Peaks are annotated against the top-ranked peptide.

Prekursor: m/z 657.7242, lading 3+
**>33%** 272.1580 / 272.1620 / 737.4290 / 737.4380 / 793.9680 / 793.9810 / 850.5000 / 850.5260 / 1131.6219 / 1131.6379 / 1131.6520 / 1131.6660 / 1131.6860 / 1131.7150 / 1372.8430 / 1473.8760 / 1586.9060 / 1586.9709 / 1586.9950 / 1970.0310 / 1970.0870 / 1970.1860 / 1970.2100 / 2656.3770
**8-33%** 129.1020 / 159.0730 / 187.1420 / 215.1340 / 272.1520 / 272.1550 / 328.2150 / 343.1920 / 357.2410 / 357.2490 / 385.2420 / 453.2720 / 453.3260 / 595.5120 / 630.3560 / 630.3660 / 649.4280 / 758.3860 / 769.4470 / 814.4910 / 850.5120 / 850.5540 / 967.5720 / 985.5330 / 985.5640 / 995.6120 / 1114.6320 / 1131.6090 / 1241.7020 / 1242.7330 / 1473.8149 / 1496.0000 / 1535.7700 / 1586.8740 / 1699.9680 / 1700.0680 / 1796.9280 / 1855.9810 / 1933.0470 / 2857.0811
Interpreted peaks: 649.4280 -> y5 | 453.2720 -> y7++ +QK | 1131.6520 -> y9 +PE | 630.3560 -> y10++ +Q | 1372.8430 -> y11 +L | 1473.8149 -> y12 +T | 737.4290 -> y12++ | 1586.9060 -> y13 +L | 793.9680 -> y13++ | 1699.9680 -> y14 +L | 850.5120 -> y14++ | 159.0730 -> b2 +TG | 272.1620 -> b3 +L | 385.2420 -> b4 +L | 129.1020 -> y1-H2O | 357.2490 -> y3-NH3 | 1114.6320 -> y9-NH3 | 1241.7020 -> y10-H2O | 1242.7330 -> y10-NH3 | 343.1920 -> TLQ internal | 758.3860 -> PEQKFQ internal
Best match: TGLLLTLQPEQKFQKVK
Chance of being right: 0.99
Close rivals: none close
Mods: none; Chemical formula: C91H155N23O25; Calculated monoisotopic mass: 1970.1564 Da; Precursor mass error: -2.9 ppm; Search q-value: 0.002; Protein match: Lysosomal acid glucosylceramidase (GBA1, P04062); Protein positions: 102-118; Order not fixed by the main ion series: T1-G2, P9-E10, Q11-K12, F13-K17

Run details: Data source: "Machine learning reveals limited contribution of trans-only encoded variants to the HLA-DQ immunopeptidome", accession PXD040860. The sample comes from Homo sapiens. Digestion: none; peptides measured without protease treatment. Recorded on TripleTOF 5600.